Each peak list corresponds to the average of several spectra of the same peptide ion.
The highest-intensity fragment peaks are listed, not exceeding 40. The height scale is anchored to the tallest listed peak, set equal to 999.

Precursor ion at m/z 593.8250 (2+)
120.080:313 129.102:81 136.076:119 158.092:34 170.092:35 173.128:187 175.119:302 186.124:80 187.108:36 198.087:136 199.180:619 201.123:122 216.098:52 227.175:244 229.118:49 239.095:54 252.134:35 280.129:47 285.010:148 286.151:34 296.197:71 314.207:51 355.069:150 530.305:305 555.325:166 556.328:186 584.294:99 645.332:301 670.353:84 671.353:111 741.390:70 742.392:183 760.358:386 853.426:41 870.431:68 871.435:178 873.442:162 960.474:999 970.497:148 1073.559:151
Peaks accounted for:
ion	m/z
y(1) +R	175.12
y(4) +NLQ	530.31
y(5) +D	645.33
y(6) +D	760.36
y(7) +I	873.44
y(8) +S	960.47
y(9) +L	1073.56
b(2) +IL	227.18
b(3) +S	314.21
y(1)-17	158.09
y(2)-17	286.15
b(3)-18	296.20
a(2)	199.18
LS-28 internal	173.13
LS internal	201.12
ID internal	229.12
Call: ILSIDDNLQR (0.99)
Molecular formula: C50H87N15O18
Theoretical neutral mass: 1185.6354 Da
Explained intensity: 61%
Cleavages seen: 7 of 9
Organism: Homo sapiens
Order not fixed by the main ion series: N7-Q9

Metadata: The material is from Homo sapiens. Fragmentation technique: HCD.